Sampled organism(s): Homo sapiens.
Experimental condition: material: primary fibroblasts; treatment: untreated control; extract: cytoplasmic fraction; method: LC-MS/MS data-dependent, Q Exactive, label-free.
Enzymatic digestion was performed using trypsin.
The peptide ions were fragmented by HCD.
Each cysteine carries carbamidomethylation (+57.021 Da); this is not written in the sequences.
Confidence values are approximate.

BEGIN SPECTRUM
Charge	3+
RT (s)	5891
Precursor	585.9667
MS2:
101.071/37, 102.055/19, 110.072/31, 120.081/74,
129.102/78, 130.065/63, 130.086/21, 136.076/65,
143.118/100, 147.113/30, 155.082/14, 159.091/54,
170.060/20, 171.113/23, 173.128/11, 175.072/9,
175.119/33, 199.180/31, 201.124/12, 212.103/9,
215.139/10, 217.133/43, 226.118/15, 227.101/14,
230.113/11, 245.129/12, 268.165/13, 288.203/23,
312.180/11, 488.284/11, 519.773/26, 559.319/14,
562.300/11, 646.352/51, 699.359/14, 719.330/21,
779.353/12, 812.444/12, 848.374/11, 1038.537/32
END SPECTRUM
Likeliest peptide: GISSQPFPELHCAALK picked at isotope +1 (85%); or none of these (15%)
Modifications: only the fixed ones; Calculated monoisotopic mass: 1753.8821 Da; Protein match: 26S proteasome non-ATPase regulatory subunit 5 (PSMD5, Q16401); Species: Homo sapiens; Precursor neutral mass: 1754.878 Da (M+1 peak); Stretches of unproven order: G1-I2, S3-F7, P8-E9, C12-L15
Matched peaks: [(147.113, "y(1) +K"), (562.300, "y(5)"), (699.359, "y(6) +H"), (812.444, "y(7) +L"), (1038.537, "y(9) +PE"), (519.773, "y(9)^2"), (171.113, "b(2) +GI"), (129.102, "y(1)-H2O"), (130.086, "y(1)-NH3"), (143.118, "a(2)"), (101.071, "imm. Q"), (102.055, "imm. E"), (110.072, "imm. H"), (120.081, "imm. F")]